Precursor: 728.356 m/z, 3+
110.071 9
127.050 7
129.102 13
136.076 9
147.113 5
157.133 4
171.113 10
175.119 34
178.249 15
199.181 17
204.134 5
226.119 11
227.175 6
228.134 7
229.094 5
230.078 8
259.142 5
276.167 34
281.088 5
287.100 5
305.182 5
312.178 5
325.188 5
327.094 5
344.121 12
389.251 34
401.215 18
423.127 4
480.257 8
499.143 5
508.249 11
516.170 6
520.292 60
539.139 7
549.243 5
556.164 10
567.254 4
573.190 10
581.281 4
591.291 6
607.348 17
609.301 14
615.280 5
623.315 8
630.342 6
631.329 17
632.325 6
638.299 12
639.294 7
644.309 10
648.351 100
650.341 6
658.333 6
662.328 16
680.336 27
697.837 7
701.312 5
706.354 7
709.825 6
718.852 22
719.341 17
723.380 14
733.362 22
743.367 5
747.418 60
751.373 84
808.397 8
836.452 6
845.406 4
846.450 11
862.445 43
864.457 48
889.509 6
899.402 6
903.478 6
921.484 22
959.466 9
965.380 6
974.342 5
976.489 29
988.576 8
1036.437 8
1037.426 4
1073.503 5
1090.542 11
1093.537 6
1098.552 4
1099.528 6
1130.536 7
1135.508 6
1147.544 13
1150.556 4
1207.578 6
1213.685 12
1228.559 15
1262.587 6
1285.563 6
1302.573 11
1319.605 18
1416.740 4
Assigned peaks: 175.119 y(1), 276.167 y(2), 389.251 y(3), 520.292 y(4), 648.351 y(5), 747.418 y(6), 862.445 y(7), 976.489 y(8), 1090.542 y(9), 1147.544 y(10), 1262.587 y(11), 1319.605 y(12), 171.113 b(2), 508.249 b(5), 609.301 b(6), 680.336 b(7), 751.373 b(8), 864.457 b(9), 921.484 b(10), 1093.537 b(12), 1207.578 b(13), 259.142 y(2)-NH3, 630.342 y(5)-H2O, 631.329 y(5)-NH3, 959.466 y(8)-NH3, 1073.503 y(9)-NH3, 1130.536 y(10)-NH3, 1302.573 y(12)-NH3, 743.367 y(14)-H2O++, 591.291 b(6)-H2O, 662.328 b(7)-H2O, 733.362 b(8)-H2O, 846.450 b(9)-H2O, 903.478 b(10)-H2O, 709.825 b(15)-H2O++, 480.257 a(5), 723.380 a(8), 228.134 internal-VQ, 229.094 internal-NN, 230.078 internal-ND, 287.100 internal-N[+0.9840]GN, 344.121 internal-NND, 110.071 imm(H)
Suggested sequence: LGAEHTAAIGN[+0.9840]GNNDVQMLTR, high
Modified residues: deamidation on N11
Elemental formula: C89H147N29O33S
Monoisotopic mass: 2182.0437 Da
Matched intensity: 66%
Bonds covered: 17 of 20
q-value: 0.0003
Protein: Haloacid dehalogenase-like hydrolase (Moth_1135, Q2RJE0)
Protein's organism: Moorella thermoacetica
Neutral mass: 2182.046 Da

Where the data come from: The biological material was derived from Moorella thermoacetica ATCC 39073. Peptides were generated by digestion with trypsin. Instrument: Orbitrap Fusion Lumos, HCD.